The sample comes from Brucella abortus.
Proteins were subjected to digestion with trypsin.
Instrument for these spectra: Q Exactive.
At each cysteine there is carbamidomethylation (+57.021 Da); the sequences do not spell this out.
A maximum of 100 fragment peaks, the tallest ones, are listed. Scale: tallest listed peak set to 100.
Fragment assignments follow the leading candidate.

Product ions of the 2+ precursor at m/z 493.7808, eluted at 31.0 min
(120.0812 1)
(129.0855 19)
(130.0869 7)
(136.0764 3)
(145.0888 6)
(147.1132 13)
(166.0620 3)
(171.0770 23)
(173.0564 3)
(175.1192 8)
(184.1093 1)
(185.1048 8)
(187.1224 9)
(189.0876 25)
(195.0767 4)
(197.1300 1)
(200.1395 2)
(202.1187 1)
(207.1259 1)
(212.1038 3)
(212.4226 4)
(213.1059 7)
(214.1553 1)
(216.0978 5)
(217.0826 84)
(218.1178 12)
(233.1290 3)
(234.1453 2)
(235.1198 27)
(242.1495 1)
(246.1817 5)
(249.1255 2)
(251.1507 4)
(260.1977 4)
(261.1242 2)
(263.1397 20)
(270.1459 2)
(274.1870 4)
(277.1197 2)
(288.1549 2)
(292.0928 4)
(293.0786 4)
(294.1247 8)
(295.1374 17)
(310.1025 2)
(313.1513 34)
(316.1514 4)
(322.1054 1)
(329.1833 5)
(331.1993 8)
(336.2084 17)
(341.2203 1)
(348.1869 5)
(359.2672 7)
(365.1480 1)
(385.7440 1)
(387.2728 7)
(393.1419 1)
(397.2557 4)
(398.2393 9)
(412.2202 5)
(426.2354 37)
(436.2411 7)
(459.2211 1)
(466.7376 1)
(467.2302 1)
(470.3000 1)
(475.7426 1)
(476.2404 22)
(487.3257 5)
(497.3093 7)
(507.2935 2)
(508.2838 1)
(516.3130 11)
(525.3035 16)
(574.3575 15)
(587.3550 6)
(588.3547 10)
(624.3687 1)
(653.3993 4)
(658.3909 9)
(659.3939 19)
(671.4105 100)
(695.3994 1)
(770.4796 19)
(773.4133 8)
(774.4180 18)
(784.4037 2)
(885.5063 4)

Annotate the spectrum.
- 147.1132: y(1)+ +K
- 246.1817: y(2)+ +V
- 359.2672: y(3)+ +I
- 487.3257: y(4)+ +Q
- 574.3575: y(5)+ +S
- 671.4105: y(6)+ +P
- 336.2084: y(6)++
- 770.4796: y(7)+ +V
- 385.7440: y(7)++
- 885.5063: y(8)+ +D
- 217.0826: b(2)+ +TD
- 316.1514: b(3)+ +V
- 130.0869: y(1)-NH3+
- 470.3000: y(4)-NH3+
- 653.3993: y(6)-H2O+
- 189.0876: a(2)+
- 288.1549: a(3)+
- 313.1513: int PSQ
- 329.1833: int SQI
- 341.2203: int QIV
- 412.2202: int VPSQ
- 426.2354: int PSQI
- 525.3035: int PSQIV

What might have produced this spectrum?
TDVPSQIVK 99%
Likely interfering peptide: NPDAAELVR [z=2] - y(1)+ 175.1192, b(2)+ 212.1038, y(2)+ 274.1870, y(3)+ 387.2728, y(4)+ 516.3130, y(5)+ 587.3550, y(6)+ 658.3909, y(7)+ 773.4133